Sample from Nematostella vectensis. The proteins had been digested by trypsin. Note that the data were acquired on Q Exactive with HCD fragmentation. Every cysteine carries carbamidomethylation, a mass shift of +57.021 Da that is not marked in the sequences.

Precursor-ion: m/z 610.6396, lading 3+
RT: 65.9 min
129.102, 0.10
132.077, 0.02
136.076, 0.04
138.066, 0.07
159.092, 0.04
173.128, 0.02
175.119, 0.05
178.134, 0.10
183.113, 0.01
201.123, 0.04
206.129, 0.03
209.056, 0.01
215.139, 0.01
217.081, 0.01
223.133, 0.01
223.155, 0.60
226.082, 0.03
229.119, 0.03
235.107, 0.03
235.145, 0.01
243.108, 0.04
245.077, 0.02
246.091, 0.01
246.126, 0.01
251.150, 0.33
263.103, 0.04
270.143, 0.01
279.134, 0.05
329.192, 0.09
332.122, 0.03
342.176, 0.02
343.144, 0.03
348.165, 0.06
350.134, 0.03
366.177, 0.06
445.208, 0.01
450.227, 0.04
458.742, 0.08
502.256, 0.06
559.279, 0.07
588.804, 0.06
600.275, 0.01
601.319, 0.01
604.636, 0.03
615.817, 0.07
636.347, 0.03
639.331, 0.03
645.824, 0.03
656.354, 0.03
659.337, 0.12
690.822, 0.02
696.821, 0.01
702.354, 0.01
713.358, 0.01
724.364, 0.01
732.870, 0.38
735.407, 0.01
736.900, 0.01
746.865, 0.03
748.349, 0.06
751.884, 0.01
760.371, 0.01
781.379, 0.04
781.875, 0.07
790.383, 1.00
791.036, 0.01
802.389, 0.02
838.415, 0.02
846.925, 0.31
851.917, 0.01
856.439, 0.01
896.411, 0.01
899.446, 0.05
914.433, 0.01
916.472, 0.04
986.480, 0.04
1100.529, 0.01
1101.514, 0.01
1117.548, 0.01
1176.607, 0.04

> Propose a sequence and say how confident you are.
HIDFSLNSPYGGGRPGR (99%)

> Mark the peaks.
136.08,immonium Y
173.13,SL-CO internal
175.12,y1
183.11,SL-H2O internal
201.12,SL internal
223.16,a2
229.12,ID internal
235.11,FS internal
251.15,b2
263.10,DF internal
329.19,y3
332.12,DFS-H2O internal
348.17,b3-H2O
350.13,DFS internal
366.18,b3
450.23,y9-NH3^2
458.74,y9^2
502.26,y10^2
559.28,y11^2
600.28,b5
604.64,p-H2O^3
615.82,y12^2
639.33,y7-NH3
656.35,y7
659.34,y13^2
713.36,b6
724.36,y14-NH3^2
732.87,y14^2
781.38,y15-H2O^2
781.88,y15-NH3^2
790.38,y15^2
802.39,y8-NH3
838.42,y16-NH3^2
846.93,y16^2
899.45,y9-NH3
914.43,b8
916.47,y9
986.48,y10-NH3
1100.53,y11-NH3
1117.55,y11

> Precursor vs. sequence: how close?
Compared with the calculated m/z (610.6396), the error amounts to +0.1 ppm.

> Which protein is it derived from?
Small ribosomal subunit protein uS4 (NEMVEDRAFT_v1g237468, A7SS49), residues 153 to 169; the same sequence is also encoded elsewhere (other genes: 1).

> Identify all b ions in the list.
b2, b3, b5, b6 and b8.